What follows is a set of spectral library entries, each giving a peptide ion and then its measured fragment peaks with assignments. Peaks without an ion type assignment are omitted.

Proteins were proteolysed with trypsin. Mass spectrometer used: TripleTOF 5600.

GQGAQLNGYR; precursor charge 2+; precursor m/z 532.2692
169.060	29	b2-NH3
186.089	49	b2
243.109	29	b3
257.123	19	internal QGA
297.121	19	b4-NH3
395.208	58	y3
509.251	78	y4
555.284	29	b6
605.300	29	y5-NH3
622.331	100	y5
750.389	97	y6
821.429	58	y7
878.431	78	y8
Estimated probability: 99%

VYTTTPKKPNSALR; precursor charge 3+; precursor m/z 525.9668
226.154	10	internal PK
235.145	33	a2
257.197	8	internal KK
263.137	12	b2
446.265	7	y4
519.964	8	parent-H2O+++
606.857	7	y11++
657.358	53	y6
657.379	100	y12++
785.462	23	y7
913.555	3	y8
919.523	5	b8
1010.604	26	y9
1111.669	12	y10
1476.812	18	y13
Estimated probability: 99%

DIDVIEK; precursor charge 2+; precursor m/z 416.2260
201.125	67	a2
276.152	25	y2
488.315	19	y4
603.332	100	y5
Estimated probability: 98%

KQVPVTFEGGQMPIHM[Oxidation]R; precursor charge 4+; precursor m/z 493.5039
110.069	17	imm. H
120.081	62	b2-H2O++
243.108	24	internal GGQ
338.216	27	b3-H2O
356.230	42	b3
453.284	17	b4
459.209	18	y3
552.350	28	b5
605.352	100	y5-CH4SO
635.396	34	b6-H2O
653.402	31	b6
800.377	11	y6
1042.487	72	y9
1171.527	47	y10
1318.625	29	y11
Estimated probability: 95%

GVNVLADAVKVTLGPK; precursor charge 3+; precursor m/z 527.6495
129.101	69	a2
214.120	16	internal VN
244.164	16	y2
258.110	10	internal ADA
271.142	42	b3
414.267	10	y4
515.317	32	y5
549.833	26	y11++
614.389	47	y6
742.485	37	y7
1027.621	42	y10
1098.657	16	y11
1211.742	100	y12
1310.795	63	y13
Estimated probability: 99%